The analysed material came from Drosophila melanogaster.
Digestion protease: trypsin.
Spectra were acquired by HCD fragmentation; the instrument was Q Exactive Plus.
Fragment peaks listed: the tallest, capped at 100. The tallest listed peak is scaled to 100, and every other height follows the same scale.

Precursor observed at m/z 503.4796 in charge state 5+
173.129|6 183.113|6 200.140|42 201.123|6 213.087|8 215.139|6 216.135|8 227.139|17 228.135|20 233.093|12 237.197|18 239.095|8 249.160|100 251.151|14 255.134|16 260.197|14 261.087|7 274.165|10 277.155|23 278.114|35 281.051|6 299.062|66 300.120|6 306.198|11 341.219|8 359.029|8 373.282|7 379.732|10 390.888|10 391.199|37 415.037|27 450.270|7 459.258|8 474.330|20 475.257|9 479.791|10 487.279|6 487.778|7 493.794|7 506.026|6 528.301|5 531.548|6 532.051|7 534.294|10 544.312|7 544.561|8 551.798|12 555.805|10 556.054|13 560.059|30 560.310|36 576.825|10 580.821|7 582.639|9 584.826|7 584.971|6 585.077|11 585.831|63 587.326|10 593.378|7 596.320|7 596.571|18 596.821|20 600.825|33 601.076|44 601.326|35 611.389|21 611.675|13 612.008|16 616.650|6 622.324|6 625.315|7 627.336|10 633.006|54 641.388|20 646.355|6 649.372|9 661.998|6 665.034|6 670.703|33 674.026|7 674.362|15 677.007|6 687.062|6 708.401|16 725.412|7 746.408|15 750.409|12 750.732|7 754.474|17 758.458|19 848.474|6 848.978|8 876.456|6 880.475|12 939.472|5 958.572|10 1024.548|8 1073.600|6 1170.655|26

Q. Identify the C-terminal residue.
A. Lysine, symbol K.

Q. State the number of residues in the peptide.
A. 21 residues long.

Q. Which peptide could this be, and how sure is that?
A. LYNLLHM(ox)LNSKPDSLFHTLLK (0.99)

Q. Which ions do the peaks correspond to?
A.
* 260.197 = y2
* 373.282 = y3
* 474.330 = y4
* 611.389 = y5
* 306.198 = y5^2
* 758.458 = y6
* 379.732 = y6^2
* 958.572 = y8
* 479.791 = y8^2
* 1073.600 = y9
* 1170.655 = y10
* 585.831 = y10^2
* 390.888 = y10^3
* 750.409 = y13^2
* 880.475 = y15^2
* 587.326 = y15^3
* 633.006 = y16^3
* 670.703 = y17^3
* 708.401 = y18^3
* 746.408 = y19^3
* 277.155 = b2
* 391.199 = b3
* 593.378 = y5-H2O
* 528.301 = y9-H2O^2
* 576.825 = y10-H2O^2
* 848.474 = y15-CH4SO^2
* 249.160 = a2
* 300.120 = int PDS
* 341.219 = int NLL
* 848.978 = y15-CH4SO^2 iso1

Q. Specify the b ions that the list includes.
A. b2 and b3.

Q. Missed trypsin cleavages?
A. None were missed.

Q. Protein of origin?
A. SD01637p (Paip1, Q7K581), residues 332 to 352.

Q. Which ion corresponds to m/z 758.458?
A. m/z: 758.458 | Ion: y6 | Description: the last 6 residues (FHTLLK), charge 1+